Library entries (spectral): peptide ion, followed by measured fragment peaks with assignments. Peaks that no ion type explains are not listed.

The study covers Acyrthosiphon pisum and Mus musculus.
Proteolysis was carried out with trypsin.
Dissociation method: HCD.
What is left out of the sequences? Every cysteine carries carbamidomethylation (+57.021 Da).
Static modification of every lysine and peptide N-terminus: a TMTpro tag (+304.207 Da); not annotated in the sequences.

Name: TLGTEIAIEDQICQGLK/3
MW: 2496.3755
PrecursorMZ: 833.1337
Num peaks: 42
157.134 66 int IA-CO
185.128 61 int IA
215.139 57 int EI-CO
243.134 83 int EI
244.093 119 int DQ
246.127 30 int IC-CO
274.122 35 int IC
289.097 72 int CQ
305.215 135 intact tag
346.118 65 int CQG
355.125 62 int EDQ-H2O
357.177 30 int DQI
358.161 38 int IED
373.135 68 int EDQ
406.262 61 b1
451.320 807 y1
486.220 40 int IEDQ
519.346 71 b2
546.393 37 y2-H2O
564.404 198 y2
576.368 60 b3
621.426 549 y3
659.406 44 b4-H2O
677.415 119 b4
731.475 42 y4-H2O
732.457 121 y4-NH3
749.484 171 y4
778.463 51 a5
788.448 39 b5-H2O
806.458 999 b5
892.488 64 y5-NH3
909.515 453 y5
919.542 444 b6
972.569 35 b7-H2O
990.580 779 b7
1022.600 102 y6
1103.664 254 b8
1133.632 29 y7-NH3
1232.707 93 b9
1265.687 39 y8
1347.734 102 b10
1475.793 68 b11
Match confidence: 99%